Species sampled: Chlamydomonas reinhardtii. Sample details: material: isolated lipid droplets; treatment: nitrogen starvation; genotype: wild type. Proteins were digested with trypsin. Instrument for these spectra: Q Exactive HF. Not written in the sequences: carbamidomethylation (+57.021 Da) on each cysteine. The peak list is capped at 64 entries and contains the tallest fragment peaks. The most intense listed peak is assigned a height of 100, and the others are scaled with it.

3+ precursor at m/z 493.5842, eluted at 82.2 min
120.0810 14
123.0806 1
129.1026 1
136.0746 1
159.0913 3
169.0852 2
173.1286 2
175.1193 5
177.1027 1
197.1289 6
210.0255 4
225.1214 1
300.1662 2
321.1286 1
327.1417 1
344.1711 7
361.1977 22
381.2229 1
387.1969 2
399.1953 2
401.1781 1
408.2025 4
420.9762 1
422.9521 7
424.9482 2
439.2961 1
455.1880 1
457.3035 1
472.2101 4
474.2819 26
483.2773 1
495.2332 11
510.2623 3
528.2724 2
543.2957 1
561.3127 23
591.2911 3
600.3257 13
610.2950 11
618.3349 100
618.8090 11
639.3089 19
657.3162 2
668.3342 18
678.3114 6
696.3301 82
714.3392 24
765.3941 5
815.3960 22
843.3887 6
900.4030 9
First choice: [Acetyl]-TVREEGFGSLWR
Conf.: good, 90%
Other candidates: -
Modifications: acetylation on the N-terminus; Precursor error: -0.4 ppm; Share of listed intensity explained: 80%; Backbone bonds with an ion: 10 of 11; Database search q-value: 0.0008; Precursor neutral mass: 1477.731 Da; Stretches of unproven order: R3-E4
Peak identities:
* 175.1193 = y1
* 361.1977 = y2
* 474.2819 = y3
* 561.3127 = y4
* 618.3349 = y5
* 765.3941 = y6
* 618.8090 = y10^2
* 668.3342 = y11^2
* 528.2724 = b4
* 657.3162 = b5
* 714.3392 = b6
* 344.1711 = y2-NH3
* 543.2957 = y4-H2O
* 600.3257 = y5-H2O
* 610.2950 = y10-NH3^2
* 225.1214 = b2-H2O
* 381.2229 = b3-H2O
* 510.2623 = b4-H2O
* 639.3089 = b5-H2O
* 696.3301 = b6-H2O
* 843.3887 = b7-H2O
* 472.2101 = int. REEG
* 120.0810 = Imm-F
* 159.0913 = Imm-W